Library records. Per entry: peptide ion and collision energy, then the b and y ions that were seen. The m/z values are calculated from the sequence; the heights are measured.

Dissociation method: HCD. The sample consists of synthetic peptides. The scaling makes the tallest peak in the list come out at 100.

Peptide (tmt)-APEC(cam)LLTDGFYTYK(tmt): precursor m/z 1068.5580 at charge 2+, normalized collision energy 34
301.207 100 [b1]
376.276 44 [y1]
527.303 16 [b3]
539.339 26 [y2]
640.387 26 [y3]
687.333 18 [b4]
800.417 17 [b5]
803.450 25 [y4]
913.501 22 [b6]
918.458 14 [y13²⁺]
950.518 7 [y5]
1007.540 87 [y6]
1014.549 7 [b7]
1122.567 29 [y7]
1129.576 50 [b8]
1186.598 8 [b9]
1223.615 36 [y8]
1333.666 11 [b10]
1336.699 14 [y9]
1609.813 7 [y11]
1835.909 17 [y13]

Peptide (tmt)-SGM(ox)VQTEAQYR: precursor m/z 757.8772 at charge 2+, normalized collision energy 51
175.119 100 [y1]
317.202 39 [b1]
338.182 24 [y2]
374.224 67 [b2]
466.241 9 [y3]
521.259 25 [b3]
537.278 50 [y4]
620.328 7 [b4]
666.321 36 [y5]
748.386 2 [b5]
895.427 4 [y7]
978.476 3 [b7]
994.495 7 [y8]
1049.513 2 [b8]

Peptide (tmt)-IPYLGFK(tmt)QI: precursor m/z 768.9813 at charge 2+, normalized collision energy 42
260.160 1 [y2]
343.254 100 [b1]
440.307 5 [b2]
603.370 9 [b3]
617.418 19 [y3]
639.405 1 [b7²⁺]
716.454 4 [b4]
764.487 7 [y4]
773.476 3 [b5]
821.508 25 [y5]
920.544 2 [b6]
934.592 12 [y6]
1097.656 6 [y7]
1194.708 24 [y8]

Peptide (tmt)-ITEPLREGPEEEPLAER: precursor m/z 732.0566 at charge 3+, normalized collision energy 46
175.119 100 [y1]
304.162 9 [y2]
343.254 40 [b1]
375.199 12 [y3]
444.302 32 [b2]
470.295 5 [b6²⁺]
488.283 5 [y4]
534.816 2 [b7²⁺]
563.327 9 [b8²⁺]
573.345 71 [b3]
585.336 55 [y5]
611.853 2 [b9²⁺]
670.397 8 [b4]
676.375 17 [b10²⁺]
714.378 9 [y6]
740.896 13 [b11²⁺]
783.481 6 [b5]
805.417 8 [b12²⁺]
811.413 3 [y14²⁺]
843.421 8 [y7]
853.944 2 [b13²⁺]
910.486 1 [b14²⁺]
926.458 1 [y16²⁺]
972.463 3 [y8]
1069.516 5 [y9]
1126.537 9 [y10]
1255.580 4 [y11]

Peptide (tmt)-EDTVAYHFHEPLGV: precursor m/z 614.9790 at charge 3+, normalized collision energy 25
118.086 6 [y1]
175.108 18 [y2]
288.192 3 [y3]
385.245 29 [y4]
468.240 3 [y8²⁺]
474.240 5 [b2]
514.287 4 [y5]
523.261 10 [b7²⁺]
575.287 5 [b3]
596.795 5 [b8²⁺]
665.325 18 [b9²⁺]
729.846 100 [b10²⁺]
745.393 11 [b5]
778.373 10 [b11²⁺]
798.414 4 [y7]
834.915 29 [b12²⁺]
863.425 24 [b13²⁺]
908.456 6 [b6]
935.473 4 [y8]

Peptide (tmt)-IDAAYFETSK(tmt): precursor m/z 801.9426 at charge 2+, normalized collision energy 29
343.254 46 [b1]
376.276 22 [y1]
458.281 100 [b2]
463.308 20 [y2]
529.318 25 [b3]
564.355 43 [y3]
600.355 47 [b4]
693.398 29 [y4]
763.419 46 [b5]
840.466 49 [y5]
910.487 17 [b6]
1003.530 42 [y6]
1039.530 31 [b7]
1074.567 24 [y7]
1140.578 12 [b8]
1145.604 75 [y8]
1227.609 8 [b9]
1260.631 45 [y9]

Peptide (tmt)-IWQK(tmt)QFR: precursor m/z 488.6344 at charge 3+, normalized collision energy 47
175.119 90 [y1]
322.187 20 [y2]
343.254 100 [b1]
404.256 2 [y4²⁺]
450.246 14 [y3]
468.285 4 [y5²⁺]
507.829 19 [b4²⁺]
529.334 34 [b2]
561.325 17 [y6²⁺]
571.858 4 [b5²⁺]
657.392 28 [b3]
807.504 3 [y4]
935.562 3 [y5]
1121.642 4 [y6]

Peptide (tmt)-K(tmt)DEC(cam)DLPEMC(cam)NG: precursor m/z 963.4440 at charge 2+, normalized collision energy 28
190.082 4 [y2]
350.113 33 [y3]
481.153 17 [y4]
587.428 7 [b1]
610.323 62 [b6²⁺]
658.850 18 [b7²⁺]
702.455 21 [b2]
707.249 80 [y6]
723.371 100 [b8²⁺]
788.891 55 [b9²⁺]
820.333 26 [y7]
831.498 6 [b3]
868.907 42 [b10²⁺]
925.928 35 [b11²⁺]
991.528 2 [b4]
1106.555 56 [b5]
1219.639 58 [b6]
1224.433 1 [y10]
1445.735 10 [b8]
1576.775 6 [b9]

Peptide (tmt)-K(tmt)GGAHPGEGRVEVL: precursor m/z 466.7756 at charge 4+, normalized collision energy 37
132.102 13 [y1]
231.170 5 [y2]
294.218 2 [b1²⁺]
303.861 3 [b5³⁺]
322.728 1 [b2²⁺]
351.239 22 [b3²⁺]
355.219 3 [b7³⁺]
386.758 91 [b4²⁺]
398.233 2 [b8³⁺]
455.287 100 [b5²⁺]
469.274 8 [b10³⁺]
478.264 22 [y9²⁺]
502.296 2 [b11³⁺]
532.324 1 [b7²⁺]
545.311 28 [b12³⁺]
578.333 2 [b13³⁺]
596.846 2 [b8²⁺]
615.382 4 [y5]
625.356 2 [b9²⁺]
672.404 20 [y6]
701.471 6 [b3]
772.508 16 [b4]
801.446 18 [y7]
858.468 63 [y8]
955.521 21 [y9]

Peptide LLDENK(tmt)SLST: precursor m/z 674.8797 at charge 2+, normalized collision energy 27
120.066 6 [y1]
207.098 25 [y2]
227.175 31 [b2]
342.202 21 [b3]
471.777 9 [b6²⁺]
515.293 24 [b7²⁺]
571.835 18 [b8²⁺]
615.351 29 [b9²⁺]
764.472 19 [y5]
878.514 35 [y6]
942.546 29 [b6]
1007.557 16 [y7]
1029.578 19 [b7]
1122.584 100 [y8]
1142.662 13 [b8]

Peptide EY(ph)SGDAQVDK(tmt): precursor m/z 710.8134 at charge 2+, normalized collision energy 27
373.080 22 [b2]
376.276 39 [y1]
460.112 10 [b3]
491.303 100 [y2]
517.133 4 [b4]
524.777 4 [y8²⁺]
590.371 85 [y3]
632.160 7 [b5]
703.197 8 [b6]
718.430 53 [y4]
789.467 29 [y5]
831.256 7 [b7]
904.494 8 [y6]
930.324 7 [b8]
961.515 14 [y7]
1048.547 19 [y8]

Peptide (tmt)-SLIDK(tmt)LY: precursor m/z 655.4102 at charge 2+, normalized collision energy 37
317.202 36 [b1]
430.286 40 [b2]
508.331 53 [b5²⁺]
543.370 30 [b3]
564.873 43 [b6²⁺]
652.423 78 [y3]
658.397 100 [b4]
767.450 26 [y4]
880.534 19 [y5]
993.618 15 [y6]

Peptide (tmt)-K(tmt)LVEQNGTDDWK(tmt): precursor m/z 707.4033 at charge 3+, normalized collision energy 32
294.218 10 [b1²⁺]
350.760 29 [b2²⁺]
376.276 40 [y1]
400.294 43 [b3²⁺]
464.815 57 [b4²⁺]
528.845 49 [b5²⁺]
562.355 100 [y2]
585.866 60 [b6²⁺]
587.428 9 [b1]
614.377 39 [b7²⁺]
664.901 26 [b8²⁺]
677.382 40 [y3]
700.512 8 [b2]
722.414 51 [b9²⁺]
779.927 90 [b10²⁺]
792.409 31 [y4]
799.581 12 [b3]
872.967 7 [b11²⁺]
893.457 13 [y5]
928.623 14 [b4]
950.478 34 [y6]
1056.682 9 [b5]
1064.521 21 [y7]
1192.580 7 [y8]
1321.622 12 [y9]
1558.848 6 [b10]